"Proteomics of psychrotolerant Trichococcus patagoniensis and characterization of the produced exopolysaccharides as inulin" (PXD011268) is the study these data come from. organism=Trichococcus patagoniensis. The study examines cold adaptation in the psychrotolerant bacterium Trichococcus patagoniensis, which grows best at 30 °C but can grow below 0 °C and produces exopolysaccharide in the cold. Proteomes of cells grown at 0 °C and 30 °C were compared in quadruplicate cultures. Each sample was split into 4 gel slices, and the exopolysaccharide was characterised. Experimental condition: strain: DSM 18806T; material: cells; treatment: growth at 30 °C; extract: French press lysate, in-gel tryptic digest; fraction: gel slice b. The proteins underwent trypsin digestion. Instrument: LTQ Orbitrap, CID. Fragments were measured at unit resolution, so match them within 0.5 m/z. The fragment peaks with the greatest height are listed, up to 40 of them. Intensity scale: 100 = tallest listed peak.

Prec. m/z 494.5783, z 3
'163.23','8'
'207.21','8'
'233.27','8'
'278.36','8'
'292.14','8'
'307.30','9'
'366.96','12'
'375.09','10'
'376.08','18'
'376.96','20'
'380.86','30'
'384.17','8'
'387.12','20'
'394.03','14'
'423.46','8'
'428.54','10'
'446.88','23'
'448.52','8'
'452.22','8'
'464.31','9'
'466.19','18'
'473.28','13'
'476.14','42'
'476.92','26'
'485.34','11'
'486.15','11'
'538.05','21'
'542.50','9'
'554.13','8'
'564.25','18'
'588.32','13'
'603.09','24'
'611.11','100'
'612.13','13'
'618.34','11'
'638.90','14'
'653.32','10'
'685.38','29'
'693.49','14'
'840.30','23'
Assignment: LFDLTAAGHMYSR, probability 0.90
Mods: none; Elemental formula: C66H100N18O19S; Monoisotopic mass: 1480.7133 Da; Mass error: -0.1 ppm; Cleavages seen: 3 of 12; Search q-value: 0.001; From protein: O-acetylhomoserine (Thiol)-lyase (C8U37_101176, A0A2T5IR78); Order taken from the database: L1-D3, L4-T5, A6-G8, H9-R13
Fragment ions: 693.49 is y5 | 446.88 is y8^2 | 554.13 is y10^2 | 233.27 is a2 | 366.96 is b7^2 or y6-H2O^2 | 376.08 is b3 or y6^2 | 611.11 is b11^2 or y11^2